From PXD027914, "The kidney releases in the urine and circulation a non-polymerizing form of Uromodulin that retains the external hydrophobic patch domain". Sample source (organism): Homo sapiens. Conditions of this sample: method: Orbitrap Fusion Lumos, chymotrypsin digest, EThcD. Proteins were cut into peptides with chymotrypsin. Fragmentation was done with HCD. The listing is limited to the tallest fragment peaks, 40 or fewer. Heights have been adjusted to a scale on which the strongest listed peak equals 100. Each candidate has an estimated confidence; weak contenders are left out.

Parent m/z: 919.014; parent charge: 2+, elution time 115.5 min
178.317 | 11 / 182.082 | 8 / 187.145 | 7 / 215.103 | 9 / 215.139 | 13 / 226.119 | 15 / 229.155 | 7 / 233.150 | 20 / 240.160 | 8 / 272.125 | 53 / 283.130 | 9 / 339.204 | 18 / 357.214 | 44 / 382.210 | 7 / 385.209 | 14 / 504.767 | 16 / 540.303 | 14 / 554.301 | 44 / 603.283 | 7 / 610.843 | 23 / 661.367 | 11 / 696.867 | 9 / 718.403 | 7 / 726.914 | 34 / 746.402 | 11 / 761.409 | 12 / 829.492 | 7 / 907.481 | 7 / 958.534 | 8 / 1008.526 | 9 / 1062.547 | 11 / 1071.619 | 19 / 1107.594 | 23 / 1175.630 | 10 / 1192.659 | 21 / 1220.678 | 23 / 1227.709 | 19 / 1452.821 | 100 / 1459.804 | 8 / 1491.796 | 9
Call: VDGIPQGVLERNNVITL
Probability: 99%
Modified residues: none
Explained intensity: 59%
Backbone bonds with an ion: 10 of 16
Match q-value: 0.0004
Protein: Beta-galactosidase (GLB1, P16278)
Location: 447-463
Organism: Homo sapiens
Precursor neutral mass: 1836.013 Da
Peptide ends: one end was not made by the enzyme
Order taken from the database: V1-D2, P5-Q6, G7-V8, R11-N13, T16-L17
Identified fragments:
- b2, 215.103
- y2-H2O, 215.139
- PQ internal, 226.119
- y2, 233.150
- b3, 272.125
- IPQ internal, 339.204
- a4, 357.214
- PQGV internal, 382.210
- b4, 385.209
- b13²⁺, 696.867
- y13-NH3²⁺, 718.403
- y13²⁺, 726.914
- b14²⁺, 746.402
- y7, 829.492
- y8, 958.534
- y9, 1071.619
- y11, 1227.709
- y13, 1452.821
- b14, 1491.796